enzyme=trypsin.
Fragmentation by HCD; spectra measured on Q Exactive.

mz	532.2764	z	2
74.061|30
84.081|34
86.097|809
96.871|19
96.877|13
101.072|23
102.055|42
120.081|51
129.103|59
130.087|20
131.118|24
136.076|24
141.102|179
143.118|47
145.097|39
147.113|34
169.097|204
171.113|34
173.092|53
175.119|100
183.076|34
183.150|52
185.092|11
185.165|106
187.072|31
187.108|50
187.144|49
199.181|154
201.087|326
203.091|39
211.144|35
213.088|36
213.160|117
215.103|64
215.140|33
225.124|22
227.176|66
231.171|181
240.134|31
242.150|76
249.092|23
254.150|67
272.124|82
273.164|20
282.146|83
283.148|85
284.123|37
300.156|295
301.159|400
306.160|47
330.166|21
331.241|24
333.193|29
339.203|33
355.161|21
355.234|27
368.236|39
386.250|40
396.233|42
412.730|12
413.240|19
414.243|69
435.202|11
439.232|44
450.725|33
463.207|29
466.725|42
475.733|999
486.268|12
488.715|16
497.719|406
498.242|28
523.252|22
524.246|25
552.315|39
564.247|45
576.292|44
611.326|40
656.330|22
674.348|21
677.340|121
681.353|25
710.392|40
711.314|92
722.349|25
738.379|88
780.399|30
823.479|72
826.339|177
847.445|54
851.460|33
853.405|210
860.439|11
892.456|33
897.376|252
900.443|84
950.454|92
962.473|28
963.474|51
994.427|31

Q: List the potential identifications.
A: IPN(deam)GELYTR, probability 99%

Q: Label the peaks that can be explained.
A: imm T 74.061; imm L/I 86.097; imm E 102.055; imm Y 136.076; y1 175.119; a2 183.150; b2 211.144; GEL-H2O internal 282.146; GEL internal 300.156; y3 439.232; y8-H2O++ 466.725; y8++ 475.733; y4 552.315; y5 681.353; y6 738.379; y7 853.405; y8 950.454

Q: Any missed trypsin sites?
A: The peptide contains none.

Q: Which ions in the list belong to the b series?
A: b2.

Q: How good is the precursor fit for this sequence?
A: The calculated m/z is 532.2746, so the error is +3.4 ppm.

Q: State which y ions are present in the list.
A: y1, y3, y4, y5, y6, y7 and y8.